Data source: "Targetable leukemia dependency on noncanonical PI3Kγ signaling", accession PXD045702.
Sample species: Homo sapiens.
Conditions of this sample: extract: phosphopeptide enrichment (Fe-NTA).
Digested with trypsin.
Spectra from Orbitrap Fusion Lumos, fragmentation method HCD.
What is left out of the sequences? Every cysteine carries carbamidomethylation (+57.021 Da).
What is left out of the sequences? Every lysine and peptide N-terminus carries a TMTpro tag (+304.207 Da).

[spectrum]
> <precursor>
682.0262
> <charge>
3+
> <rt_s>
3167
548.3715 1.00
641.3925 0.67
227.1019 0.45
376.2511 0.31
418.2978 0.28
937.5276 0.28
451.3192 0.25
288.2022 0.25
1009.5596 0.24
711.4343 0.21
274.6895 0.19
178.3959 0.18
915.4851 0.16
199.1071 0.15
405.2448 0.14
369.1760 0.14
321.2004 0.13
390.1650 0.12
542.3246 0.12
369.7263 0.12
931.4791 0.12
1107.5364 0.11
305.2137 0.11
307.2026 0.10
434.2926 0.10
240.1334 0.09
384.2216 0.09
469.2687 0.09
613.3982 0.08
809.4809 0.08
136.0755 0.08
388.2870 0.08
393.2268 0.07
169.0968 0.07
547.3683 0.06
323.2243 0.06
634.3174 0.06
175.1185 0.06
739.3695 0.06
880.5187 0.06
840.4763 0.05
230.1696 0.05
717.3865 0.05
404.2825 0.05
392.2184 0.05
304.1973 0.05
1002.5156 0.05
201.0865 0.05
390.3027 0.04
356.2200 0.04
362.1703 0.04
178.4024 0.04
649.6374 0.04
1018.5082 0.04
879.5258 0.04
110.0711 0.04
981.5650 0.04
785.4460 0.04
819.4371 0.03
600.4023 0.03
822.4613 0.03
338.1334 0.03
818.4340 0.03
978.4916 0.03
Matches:
#1 APS(ph)VPAAEPEYPK	almost certain
Error: -0.4 ppm
Intensity explained: 65%
Protein match: Adenylate kinase 2, mitochondrial (AK2, P54819)
Residues: 2-14
Taxon: Homo sapiens
Marked peaks: {"immonium Y": 136.0755, "internal PA": 169.0968, "internal EP-CO": 199.1071, "internal AE": 201.0865, "internal EP": 227.1019, "internal PAA": 240.1334, "y2++": 274.6895, "cleaved tag": 305.2137, "y3++": 356.2200, "internal PAAE": 369.1760, "b1": 376.2511, "internal PEY": 390.1650, "y1-NH3": 434.2926, "y1": 451.3192, "y5++": 469.2687, "b3-H3PO4": 542.3246, "y2": 548.3715, "b4-H3PO4": 641.3925, "y3": 711.4343, "b4": 739.3695, "b6-H3PO4": 809.4809, "y4-H2O": 822.4613, "y4": 840.4763, "b7-H3PO4": 880.5187, "y5": 937.5276, "b7": 978.4916, "b8-H3PO4": 1009.5596, "b8": 1107.5364}